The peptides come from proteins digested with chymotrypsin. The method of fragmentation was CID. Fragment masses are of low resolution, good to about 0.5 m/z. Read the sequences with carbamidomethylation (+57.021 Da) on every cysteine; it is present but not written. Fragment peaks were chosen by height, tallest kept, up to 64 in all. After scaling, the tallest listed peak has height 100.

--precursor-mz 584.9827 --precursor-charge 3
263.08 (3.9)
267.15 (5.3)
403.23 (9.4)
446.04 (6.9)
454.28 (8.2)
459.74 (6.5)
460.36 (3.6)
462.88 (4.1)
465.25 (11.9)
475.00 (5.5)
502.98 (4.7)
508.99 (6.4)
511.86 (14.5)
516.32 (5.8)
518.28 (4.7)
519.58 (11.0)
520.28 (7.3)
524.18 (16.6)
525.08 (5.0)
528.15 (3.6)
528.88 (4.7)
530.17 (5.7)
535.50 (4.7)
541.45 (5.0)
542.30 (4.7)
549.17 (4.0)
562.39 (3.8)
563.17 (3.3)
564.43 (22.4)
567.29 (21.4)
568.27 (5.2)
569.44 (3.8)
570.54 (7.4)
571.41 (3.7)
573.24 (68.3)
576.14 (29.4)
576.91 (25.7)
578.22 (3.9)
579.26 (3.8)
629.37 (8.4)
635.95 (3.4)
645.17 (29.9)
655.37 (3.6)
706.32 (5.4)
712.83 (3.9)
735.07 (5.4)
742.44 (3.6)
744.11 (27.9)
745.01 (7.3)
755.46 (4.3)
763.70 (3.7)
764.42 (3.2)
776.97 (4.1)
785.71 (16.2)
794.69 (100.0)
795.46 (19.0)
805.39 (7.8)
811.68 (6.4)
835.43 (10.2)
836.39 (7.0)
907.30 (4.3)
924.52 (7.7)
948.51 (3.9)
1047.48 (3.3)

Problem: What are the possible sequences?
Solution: {"LGRWYEIEKIPTTF": "very high, 99%"}

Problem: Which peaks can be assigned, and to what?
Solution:
267.15: y2
403.23: b6^2+
459.74: b7^2+
465.25: y4
475.00: y8^2+
524.18: b8^2+ or b13-H2O^3+
578.22: y5
645.17: b10^2+
706.32: y6
744.11: b12^2+
785.71: b13-H2O^2+
794.69: b13^2+
805.39: b6
835.43: y7
836.39: y7 isotope
948.51: y8
1047.48: b8